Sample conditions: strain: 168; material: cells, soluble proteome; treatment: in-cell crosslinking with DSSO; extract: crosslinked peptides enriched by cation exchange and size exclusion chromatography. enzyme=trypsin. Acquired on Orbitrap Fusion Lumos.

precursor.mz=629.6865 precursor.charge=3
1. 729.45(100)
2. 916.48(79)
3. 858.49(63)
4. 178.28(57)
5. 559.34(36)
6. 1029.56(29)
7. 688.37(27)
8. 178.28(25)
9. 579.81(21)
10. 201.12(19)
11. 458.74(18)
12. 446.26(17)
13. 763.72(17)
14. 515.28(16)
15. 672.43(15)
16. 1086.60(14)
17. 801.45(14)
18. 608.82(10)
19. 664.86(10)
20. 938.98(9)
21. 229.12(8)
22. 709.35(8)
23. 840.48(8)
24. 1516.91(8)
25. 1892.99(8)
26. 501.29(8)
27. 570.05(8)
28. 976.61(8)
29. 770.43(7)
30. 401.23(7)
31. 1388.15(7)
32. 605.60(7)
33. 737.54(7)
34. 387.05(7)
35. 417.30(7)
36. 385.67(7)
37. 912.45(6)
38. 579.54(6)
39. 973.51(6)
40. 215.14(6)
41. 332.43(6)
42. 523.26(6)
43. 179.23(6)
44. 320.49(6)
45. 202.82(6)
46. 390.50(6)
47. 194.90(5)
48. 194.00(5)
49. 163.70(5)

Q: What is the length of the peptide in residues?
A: Length: 17 residues.

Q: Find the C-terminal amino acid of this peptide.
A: The residue is lysine (K).

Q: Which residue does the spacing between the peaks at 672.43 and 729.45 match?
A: A residue mass of 57.02, that of glycine (G), matches the observed gap of 57.02.

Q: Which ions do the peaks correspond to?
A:
201.12	y2-NH3
229.12	internal ID
401.23	b7²⁺
446.26	y4
458.74	b8²⁺
515.28	b9²⁺
559.34	y5
579.81	b10²⁺
664.86	b12²⁺
672.43	y6
688.37	b6
729.45	y7
801.45	b7
840.48	y8-H2O
858.49	y8
916.48	b8
1029.56	b9
1086.60	y10

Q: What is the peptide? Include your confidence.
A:
  KPIDAYLDIEGIIDIAK [high, 99%]

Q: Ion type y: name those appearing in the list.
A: y4, y5, y6, y7, y8 and y10.

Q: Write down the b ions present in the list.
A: b6, b7, b8, b9, b10 and b12.

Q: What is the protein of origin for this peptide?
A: Pyruvate carboxylase (pyc, Q9KWU4), residues 60 to 76.